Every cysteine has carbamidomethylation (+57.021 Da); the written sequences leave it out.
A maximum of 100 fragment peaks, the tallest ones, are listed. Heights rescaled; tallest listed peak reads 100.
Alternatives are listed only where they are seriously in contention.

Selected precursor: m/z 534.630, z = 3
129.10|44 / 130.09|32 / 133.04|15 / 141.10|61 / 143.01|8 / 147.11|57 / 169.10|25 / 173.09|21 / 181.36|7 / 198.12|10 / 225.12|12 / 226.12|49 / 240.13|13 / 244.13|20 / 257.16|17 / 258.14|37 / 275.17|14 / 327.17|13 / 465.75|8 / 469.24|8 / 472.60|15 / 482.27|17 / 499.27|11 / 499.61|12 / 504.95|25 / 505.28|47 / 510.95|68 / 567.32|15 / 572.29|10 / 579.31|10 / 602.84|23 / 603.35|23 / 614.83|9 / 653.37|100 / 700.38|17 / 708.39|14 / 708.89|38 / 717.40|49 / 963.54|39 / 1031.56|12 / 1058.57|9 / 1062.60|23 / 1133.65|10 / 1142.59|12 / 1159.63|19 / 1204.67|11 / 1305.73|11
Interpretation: APQTAAVGFRQTVQK (confident, 99%)
Formula: C70H116N22O21
Protein match: Probable 26S proteasome non-ATPase regulatory subunit 3 (LOC113493512, A0A7E5VGA7)
Protein's organism: Trichoplusia ni
Annotated peaks:
129.10  y1-H2O+
130.09  y1-NH3+
141.10  a2+
147.11  y1+
169.10  b2+
173.09  int(TA)
198.12  int(PQ-CO)
226.12  int(PQ)
244.13  int(TAA)
257.16  y2-H2O+
258.14  y2-NH3+
275.17  y2+
327.17  int(PQT)
469.24  b5+
482.27  y8++
510.95  y14+++
567.32  y10++
602.84  y11++
603.35  y5+
614.83  b12++
653.37  y12++
708.39  y13-H2O++
708.89  y13-NH3++
717.40  y13++
963.54  y8+
1062.60  y9+
1133.65  y10+
1204.67  y11+
1305.73  y12+

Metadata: The sample material stems from Trichoplusia ni. Sample conditions: strain: High Five cells; material: purified recombinant human UBR4/KCMF1/CALM1 complex with copurified insect proteins; extract: HisTrap affinity and size-exclusion purification. Enzyme: trypsin. Spectra from Orbitrap Exploris 480, fragmentation method HCD.